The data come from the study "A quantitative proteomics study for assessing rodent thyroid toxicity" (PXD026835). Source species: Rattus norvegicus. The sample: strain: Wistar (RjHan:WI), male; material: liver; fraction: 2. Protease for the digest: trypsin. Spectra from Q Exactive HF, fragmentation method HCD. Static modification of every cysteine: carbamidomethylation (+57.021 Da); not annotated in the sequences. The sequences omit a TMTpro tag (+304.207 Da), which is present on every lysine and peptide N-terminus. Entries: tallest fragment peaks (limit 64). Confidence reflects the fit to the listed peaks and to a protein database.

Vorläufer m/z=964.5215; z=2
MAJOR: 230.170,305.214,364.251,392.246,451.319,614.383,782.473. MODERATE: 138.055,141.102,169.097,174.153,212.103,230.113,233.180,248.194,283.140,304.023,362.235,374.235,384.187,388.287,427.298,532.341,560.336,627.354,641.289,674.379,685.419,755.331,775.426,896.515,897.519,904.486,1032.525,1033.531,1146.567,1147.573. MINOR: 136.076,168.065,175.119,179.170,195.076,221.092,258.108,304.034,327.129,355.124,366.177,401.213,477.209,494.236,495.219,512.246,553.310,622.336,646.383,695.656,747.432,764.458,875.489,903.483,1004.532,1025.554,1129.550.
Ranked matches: {"SPANTQENPAYK": "99%"}
Modifications: only the fixed ones
Chemical formula: C72[13C]14H136N18[15N]4O27
Calculated monoisotopic mass: 1927.0296 Da
Intensity explained: 71%
Measured neutral mass: 1927.028 Da
Residues whose order the peaks leave open: P2-A3
Annotation:
* 451.319 = y(1)+
* 614.383 = y(2)+
* 685.419 = y(3)+
* 782.473 = y(4)+
* 896.515 = y(5)+
* 1025.554 = y(6)+
* 392.246 = b(1)+
* 560.336 = b(3)+
* 674.379 = b(4)+
* 775.426 = b(5)+
* 903.483 = b(6)+
* 1032.525 = b(7)+
* 1146.567 = b(8)+
* 764.458 = y(4)-H2O+
* 1129.550 = b(8)-NH3+
* 364.251 = a(1)+
* 532.341 = a(3)+
* 646.383 = a(4)+
* 747.432 = a(5)+
* 875.489 = a(6)+
* 1004.532 = a(7)+
* 141.102 = internal PA-CO
* 169.097 = internal PA
* 212.103 = internal NP
* 230.113 = internal TQ
* 258.108 = internal QE
* 283.140 = internal PAN
* 384.187 = internal PANT
* 512.246 = internal PANTQ
* 641.289 = internal PANTQE
* 136.076 = immonium Y
* 305.214 = intact tag
* 1033.531 = b(7)+ iso1
* 1147.573 = b(8)+ iso1